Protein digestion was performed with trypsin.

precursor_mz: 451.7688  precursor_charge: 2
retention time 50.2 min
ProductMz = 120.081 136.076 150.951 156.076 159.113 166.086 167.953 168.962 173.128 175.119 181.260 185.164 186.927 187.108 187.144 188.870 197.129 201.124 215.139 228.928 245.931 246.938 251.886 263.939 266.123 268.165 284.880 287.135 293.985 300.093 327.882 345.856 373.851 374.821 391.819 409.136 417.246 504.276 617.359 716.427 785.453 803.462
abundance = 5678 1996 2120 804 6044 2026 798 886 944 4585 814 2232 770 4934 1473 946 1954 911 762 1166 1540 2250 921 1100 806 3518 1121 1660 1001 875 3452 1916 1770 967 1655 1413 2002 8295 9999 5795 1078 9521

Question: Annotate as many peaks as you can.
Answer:
| m/z | ion |
|---|---|
| 175.119 | y1 +R |
| 417.246 | y3 +IE |
| 504.276 | y4 +S |
| 617.359 | y5 +L |
| 716.427 | y6 +V |
| 803.462 | y7 +S |
| 187.108 | b2 +VS |
| 287.135 | y2-NH3 |
| 785.453 | y7-H2O |
| 268.165 | b3-H2O |
| 159.113 | a2 |
| 173.128 | int(LS-CO) |
| 201.124 | int(LS) |

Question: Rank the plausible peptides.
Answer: VSVLSIER (confidence 0.99)

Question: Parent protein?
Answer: WD repeat domain phosphoinositide-interacting protein 2 (PTSG_11076, F2US26, Salpingoeca rosetta), residues 362 to 369.